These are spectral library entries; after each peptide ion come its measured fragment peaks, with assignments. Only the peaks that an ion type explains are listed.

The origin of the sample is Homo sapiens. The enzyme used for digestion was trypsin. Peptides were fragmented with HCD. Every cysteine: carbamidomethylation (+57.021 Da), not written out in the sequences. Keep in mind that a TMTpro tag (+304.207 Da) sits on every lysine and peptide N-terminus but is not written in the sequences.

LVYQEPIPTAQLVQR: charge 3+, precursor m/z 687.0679
136.08 57 immonium Y
171.11 12 internal PT-CO
175.12 13 y(1)
181.10 16 internal PT-H2O
183.15 37 internal PI-CO
199.11 9 internal PT
200.10 3 internal AQ
211.14 5 internal PI
252.13 5 internal PTA-H2O
258.11 10 internal QE
270.14 3 internal PTA
286.15 4 y(2)-NH3
292.13 13 internal YQ
303.18 5 y(2)
305.22 6 cleaved tag
313.19 3 internal AQL
341.22 4 internal QLV
390.30 10 a(1)
398.20 12 internal PTAQ
402.25 6 y(3)
418.30 42 b(1)
456.77 9 y(8)^2+
457.27 10 y(8)^2+ iso1
489.37 5 a(2)
511.29 9 internal PTAQL
515.33 7 y(4)
517.37 93 b(2)
610.36 4 internal PTAQLV
643.39 9 y(5)
652.44 4 a(3)
680.43 50 b(3)
714.42 22 y(6)
780.50 5 a(4)
808.49 26 b(4)
815.47 23 y(7)
894.52 5 y(8)-H2O
895.50 9 y(8)-NH3
909.54 7 a(5)
912.52 100 y(8)
937.53 41 b(5)
1025.61 3 y(9)
1034.59 3 b(6)
1122.66 18 y(10)
1123.66 24 y(10) iso1
Conf.: confident

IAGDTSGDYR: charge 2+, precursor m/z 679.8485
112.09 2 immonium R-NH3
136.08 11 immonium Y
158.09 5 y(1)-NH3
175.12 18 y(1)
260.09 2 internal SGD
305.22 7 cleaved tag
321.16 8 y(2)-NH3
338.18 100 y(2)
361.14 1 internal GDTS
390.30 7 a(1)
418.30 12 b(1)
436.18 1 y(3)-NH3
489.34 5 b(2)
493.20 1 y(4)-NH3
546.36 2 b(3)
597.26 2 y(5)
661.38 11 b(4)
698.31 27 y(6)
762.43 2 b(5)
796.31 1 y(7)-NH3
813.34 2 y(7)
870.36 3 y(8)
906.48 1 b(7)
941.39 8 y(9)
1021.51 13 b(8)
Conf.: confident

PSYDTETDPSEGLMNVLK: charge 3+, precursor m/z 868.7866
136.08 14 immonium Y
274.10 6 internal SEG
296.12 13 internal TDP-H2O
305.22 18 cleaved tag
314.13 12 internal TDP
371.16 18 internal PSEG
451.32 78 y(1)
489.30 13 b(2)
564.40 100 y(2)
652.36 14 b(3)
663.47 20 y(3)
767.39 37 b(4)
777.51 26 y(4)
908.56 16 y(5)
997.48 26 b(6)
1080.51 7 b(7)-H2O
1098.53 15 b(7)
1195.54 16 b(8)-H2O
1213.55 92 b(8)
Conf.: confident

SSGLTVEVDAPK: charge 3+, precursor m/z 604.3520
173.13 8 internal TV-CO
201.12 8 internal TV
229.12 16 internal VE
274.69 29 y(2)^2+
305.22 7 cleaved tag
451.32 28 y(1)
536.30 27 b(3)
548.38 100 y(2)
619.41 10 y(3)
621.39 10 a(4)
649.39 47 b(4)
732.42 55 b(5)-H2O
734.44 17 y(4)
750.43 66 b(5)
833.51 14 y(5)
849.51 16 b(6)
978.55 20 b(7)
Conf.: confident

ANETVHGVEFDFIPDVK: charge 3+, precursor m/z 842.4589
110.07 53 immonium H
120.08 8 immonium F
157.10 3 internal GV
195.09 10 internal HG
213.09 6 internal PD
294.16 5 internal VHG
305.22 6 cleaved tag
376.25 5 b(1)
381.74 3 y(4)^2+
423.20 5 internal HGVE
451.32 25 y(1)
478.76 31 b(6)^2+
490.30 3 b(2)
507.27 56 b(7)^2+
550.39 30 y(2)
556.80 24 b(8)^2+
619.34 11 b(3)
621.33 33 b(9)^2+
665.42 10 y(3)
692.39 3 a(4)
694.86 9 b(10)^2+
702.38 7 b(4)-H2O
720.39 32 b(4)
743.37 4 b(11)-H2O^2+
744.46 3 y(4)-H2O
752.37 66 b(11)^2+
762.47 100 y(4)
791.46 8 a(5)
801.44 10 b(5)-H2O
819.45 55 b(5)
825.91 10 b(12)^2+
875.55 7 y(5)
928.52 3 a(6)
956.51 11 b(6)
1013.54 3 b(7)
1503.74 3 b(11)
Conf.: confident